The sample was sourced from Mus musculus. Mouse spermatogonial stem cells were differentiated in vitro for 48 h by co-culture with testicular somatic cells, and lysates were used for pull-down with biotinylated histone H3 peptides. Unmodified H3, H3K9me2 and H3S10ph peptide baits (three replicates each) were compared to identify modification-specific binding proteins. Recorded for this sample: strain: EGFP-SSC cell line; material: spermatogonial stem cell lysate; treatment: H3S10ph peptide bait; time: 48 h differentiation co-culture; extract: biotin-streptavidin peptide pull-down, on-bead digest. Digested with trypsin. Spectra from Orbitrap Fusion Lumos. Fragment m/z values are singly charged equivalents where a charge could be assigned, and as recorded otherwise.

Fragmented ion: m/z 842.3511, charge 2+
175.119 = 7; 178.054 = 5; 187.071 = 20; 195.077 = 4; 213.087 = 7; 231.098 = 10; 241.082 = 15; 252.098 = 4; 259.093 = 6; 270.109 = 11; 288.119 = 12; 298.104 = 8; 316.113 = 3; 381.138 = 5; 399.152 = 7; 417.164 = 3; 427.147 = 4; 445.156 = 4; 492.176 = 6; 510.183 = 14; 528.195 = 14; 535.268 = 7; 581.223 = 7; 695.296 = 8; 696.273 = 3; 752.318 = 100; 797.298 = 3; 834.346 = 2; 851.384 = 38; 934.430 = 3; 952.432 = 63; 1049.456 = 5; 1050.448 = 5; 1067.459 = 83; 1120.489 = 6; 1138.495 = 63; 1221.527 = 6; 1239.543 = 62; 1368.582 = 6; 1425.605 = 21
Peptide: EEGETADTVGC[Carbamidomethyl]C[Carbamidomethyl]SLR (high)
Modifications: carbamidomethylation on C11 and carbamidomethylation on C12; Molecular formula: C64H106N20O29S2; Observed mass: 1682.688 Da
Peak identities:
175.119	y1
187.071	EG internal
231.098	a2
241.082	b2-H2O
259.093	b2
288.119	a3
298.104	b3-H2O
316.113	b3
417.164	a4
427.147	b4-H2O
445.156	b4
528.195	b5-H2O
535.268	y4
695.296	y5
752.318	y6
851.384	y7
934.430	y8-H2O
952.432	y8
1049.456	y9-H2O
1067.459	y9
1120.489	y10-H2O
1138.495	y10
1221.527	y11-H2O
1239.543	y11
1368.582	y12
1425.605	y13